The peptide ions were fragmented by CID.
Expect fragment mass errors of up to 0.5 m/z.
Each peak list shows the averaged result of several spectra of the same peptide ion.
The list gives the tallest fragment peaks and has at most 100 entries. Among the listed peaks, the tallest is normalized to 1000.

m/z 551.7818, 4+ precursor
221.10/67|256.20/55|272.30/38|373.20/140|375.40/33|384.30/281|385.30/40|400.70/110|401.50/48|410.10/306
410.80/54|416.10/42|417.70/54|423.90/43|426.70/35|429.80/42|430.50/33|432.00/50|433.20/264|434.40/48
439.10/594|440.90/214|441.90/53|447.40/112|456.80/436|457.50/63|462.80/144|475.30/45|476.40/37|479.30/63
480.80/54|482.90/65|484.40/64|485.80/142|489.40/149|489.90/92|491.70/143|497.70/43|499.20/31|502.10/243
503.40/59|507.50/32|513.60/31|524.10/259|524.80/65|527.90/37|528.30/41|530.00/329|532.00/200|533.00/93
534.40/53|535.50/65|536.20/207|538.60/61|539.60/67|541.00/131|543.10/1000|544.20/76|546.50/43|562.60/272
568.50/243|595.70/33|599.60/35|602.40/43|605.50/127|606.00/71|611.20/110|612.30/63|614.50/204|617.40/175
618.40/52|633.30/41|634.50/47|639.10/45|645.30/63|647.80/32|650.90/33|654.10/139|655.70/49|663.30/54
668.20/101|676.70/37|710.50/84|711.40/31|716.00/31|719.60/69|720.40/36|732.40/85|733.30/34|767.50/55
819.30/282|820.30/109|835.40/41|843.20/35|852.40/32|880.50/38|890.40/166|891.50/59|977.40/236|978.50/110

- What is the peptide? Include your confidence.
  VRKPGGGDLPLHSASDDETPR - confident, 99%

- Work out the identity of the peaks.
  y3 = 373.20, y4 = 502.10, y5 = 617.40, y6 = 732.40, y7 = 819.30, y8 = 890.40, y9 = 977.40, b2 = 256.20, b3 = 384.30, b9 = 880.50, b9 2+ = 440.90, b13 3+ = 439.10, b14 3+ = 462.80, b16 3+ = 530.00, y13-H2O 2+ = 710.50, b10 2+ or y9 2+ = 489.40, b12 2+ or y11 2+ = 614.50, b3 13C = 385.30, y5 13C = 618.40, y6 13C = 733.30, y7 13C = 820.30, y8 13C = 891.50, y9 13C = 978.50

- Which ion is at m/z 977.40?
  m/z 977.40, ion y9, the last 9 residues (SASDDETPR), charge 1+.

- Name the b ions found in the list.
  b2, b3, b9, b13, b14 and b16.